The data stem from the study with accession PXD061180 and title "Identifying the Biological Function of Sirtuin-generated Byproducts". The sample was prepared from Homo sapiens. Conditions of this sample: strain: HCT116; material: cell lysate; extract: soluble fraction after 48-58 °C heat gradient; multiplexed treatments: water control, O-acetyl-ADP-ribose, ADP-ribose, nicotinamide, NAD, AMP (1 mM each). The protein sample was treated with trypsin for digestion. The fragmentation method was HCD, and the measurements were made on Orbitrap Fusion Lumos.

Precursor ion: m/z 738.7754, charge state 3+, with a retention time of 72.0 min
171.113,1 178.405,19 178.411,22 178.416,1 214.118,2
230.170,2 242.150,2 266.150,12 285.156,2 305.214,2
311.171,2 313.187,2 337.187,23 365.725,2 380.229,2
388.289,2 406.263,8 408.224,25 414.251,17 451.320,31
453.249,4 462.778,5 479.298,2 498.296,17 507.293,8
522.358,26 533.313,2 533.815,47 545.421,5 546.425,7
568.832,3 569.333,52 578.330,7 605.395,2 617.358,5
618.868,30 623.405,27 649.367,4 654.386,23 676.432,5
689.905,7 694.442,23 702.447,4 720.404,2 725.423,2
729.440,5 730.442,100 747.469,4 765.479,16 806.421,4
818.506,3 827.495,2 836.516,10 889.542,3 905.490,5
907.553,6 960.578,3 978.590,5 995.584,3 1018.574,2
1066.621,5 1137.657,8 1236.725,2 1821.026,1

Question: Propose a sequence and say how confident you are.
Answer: {"[TMTpro]-TPGGLPPAAAVAAAAATAK[TMTpro]": "firm"}

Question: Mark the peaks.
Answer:
GL internal	171.113
AAA internal	214.118
AAV internal	242.150
PPA internal	266.150
AAAA internal	285.156
intact tag	305.214
PAAA internal	311.171
AAAV internal	313.187
PPAA internal	337.187
b1+	406.263
PPAAA internal	408.224
y1+	451.320
PPAAAV internal	507.293
y2+	522.358
y3-H2O+	605.395
b4+	617.358
y3+	623.405
y4-H2O+	676.432
y4+	694.442
a5+	702.447
b5+	730.442
y5-H2O+	747.469
y5+	765.479
y6-H2O+	818.506
b6+	827.495
y6+	836.516
y7-H2O+	889.542
y7+	907.553
y8-H2O+	960.578
y8+	978.590
b8+	995.584
b9+	1066.621
b10+	1137.657
b11+	1236.725